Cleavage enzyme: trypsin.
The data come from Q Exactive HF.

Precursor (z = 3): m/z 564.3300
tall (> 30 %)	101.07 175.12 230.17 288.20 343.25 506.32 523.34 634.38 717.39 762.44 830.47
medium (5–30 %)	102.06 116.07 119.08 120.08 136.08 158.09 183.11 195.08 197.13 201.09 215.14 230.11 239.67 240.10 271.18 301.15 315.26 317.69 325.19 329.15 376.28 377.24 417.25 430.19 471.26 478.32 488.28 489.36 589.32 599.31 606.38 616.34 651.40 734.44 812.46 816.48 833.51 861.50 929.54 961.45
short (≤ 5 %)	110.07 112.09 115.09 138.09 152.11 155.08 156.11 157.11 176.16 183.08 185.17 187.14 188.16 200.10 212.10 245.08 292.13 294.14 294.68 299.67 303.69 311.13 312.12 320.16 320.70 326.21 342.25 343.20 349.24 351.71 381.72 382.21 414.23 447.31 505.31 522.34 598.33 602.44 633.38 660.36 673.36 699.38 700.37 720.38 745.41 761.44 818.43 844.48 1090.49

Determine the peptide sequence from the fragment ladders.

With m/z 564.3300 and charge 3+, the precursor has a neutral mass of 1689.968 Da.

From the C-terminus, the y series, with water plus one proton (19.018) as its origin:
y1 175.12: +156.10 = R
y2 288.20: +113.08 = L/I
y3 417.25: +129.05 = E
y4 488.28: +71.03 = A
y5 616.34: +128.06 = Q
y6 717.39: +101.05 = T
y7 830.47: +113.08 = L/I
y8 929.54: +99.07 = V
Gap from the last y ion to MH+: 761.44 = a gap, left open

b ladder as read from the N-terminus, with a proton (1.007) as the base:
b1 343.25: +342.24 = L/I with the terminal +229.16
b2 506.32: +163.07 = Y
b3 634.38: +128.06 = Q
b4 762.44: +128.06 = Q
b5 861.50: +99.06 = V

It matches [TMT6plex]-LYQQVLTQAELR, which is 1689.962 Da by calculation. The mass differences alone cannot distinguish L from I.

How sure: 99%
Identified fragments: imm Q at 101.07, imm E at 102.06, imm R-NH3 at 112.09, imm Y at 136.08, y1-H2O at 157.11, y1-NH3 at 158.09, y1 at 175.12, int AE-H2O at 183.08, int LT-CO at 187.14, int LT-H2O at 197.13, int QA at 200.10, int AE at 201.09, int TQ-H2O at 212.10, int LT at 215.14, int TQ at 230.11, intact tag at 230.17, y2-NH3 at 271.18, y2 at 288.20, int YQ at 292.13, y5-H2O 2+ at 299.67, int TQA at 301.15, int QAE-H2O at 311.13, a1 at 315.26, int LTQ-H2O at 325.19, int QAE at 329.15, int LTQ at 343.20, b1 at 343.25, int LTQA at 414.23, y3 at 417.25, int TQAE at 430.19, y4-NH3 at 471.26, a2 at 478.32, y4 at 488.28, b2 at 506.32, y5-H2O at 598.33, y5-NH3 at 599.31, a3 at 606.38, y5 at 616.34, b3 at 634.38, y6-H2O at 699.38, y6-NH3 at 700.37, y6 at 717.39, a4 at 734.44, b4-NH3 at 745.41, b4 at 762.44, y7-H2O at 812.46, y7 at 830.47, a5 at 833.51, b5-NH3 at 844.48, b5 at 861.50, y8 at 929.54